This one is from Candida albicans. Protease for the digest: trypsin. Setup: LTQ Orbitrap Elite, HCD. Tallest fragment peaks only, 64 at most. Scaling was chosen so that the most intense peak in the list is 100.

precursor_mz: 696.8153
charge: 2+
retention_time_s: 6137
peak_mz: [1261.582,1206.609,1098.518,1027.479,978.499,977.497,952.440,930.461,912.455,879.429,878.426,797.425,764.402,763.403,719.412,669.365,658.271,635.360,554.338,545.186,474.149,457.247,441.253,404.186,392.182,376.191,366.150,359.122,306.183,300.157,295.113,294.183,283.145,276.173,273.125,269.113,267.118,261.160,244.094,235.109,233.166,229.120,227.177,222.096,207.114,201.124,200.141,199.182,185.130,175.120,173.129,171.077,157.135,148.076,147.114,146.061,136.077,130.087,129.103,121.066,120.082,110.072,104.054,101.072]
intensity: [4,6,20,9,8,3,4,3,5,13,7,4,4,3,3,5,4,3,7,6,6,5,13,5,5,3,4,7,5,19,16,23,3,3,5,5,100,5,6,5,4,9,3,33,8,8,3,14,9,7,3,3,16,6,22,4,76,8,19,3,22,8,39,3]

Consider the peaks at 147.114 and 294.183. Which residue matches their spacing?
Gap 147.069: phenylalanine (F), residue mass 147.068.

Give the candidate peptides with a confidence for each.
MYADDQDLFFK (prob. 99%)

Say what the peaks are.
147.114 = y1, 294.183 = y2, 441.253 = y3, 554.338 = y4, 669.365 = y5, 797.425 = y6, 912.455 = y7, 1027.479 = y8, 1098.518 = y9, 1261.582 = y10, 295.113 = b2, 366.150 = b3, 129.103 = y1-H2O, 130.087 = y1-NH3, 276.173 = y2-H2O, 267.118 = a2, 201.124 = internal-DL-CO, 207.114 = internal-YA-CO, 229.120 = internal-DL, 233.166 = internal-LF-CO, 235.109 = internal-YA, 244.094 = internal-DQ, 261.160 = internal-LF, 359.122 = internal-DDQ, 376.191 = internal-DLF, 474.149 = internal-DDQD, 101.072 = Imm-Q, 104.054 = Imm-M, 120.082 = Imm-F, 136.077 = Imm-Y

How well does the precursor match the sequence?
The expected m/z is 696.8107, making the error +6.7 ppm.

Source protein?
Cytochrome c peroxidase, mitochondrial (CCP1, Q5AEN1), residues 322 to 332.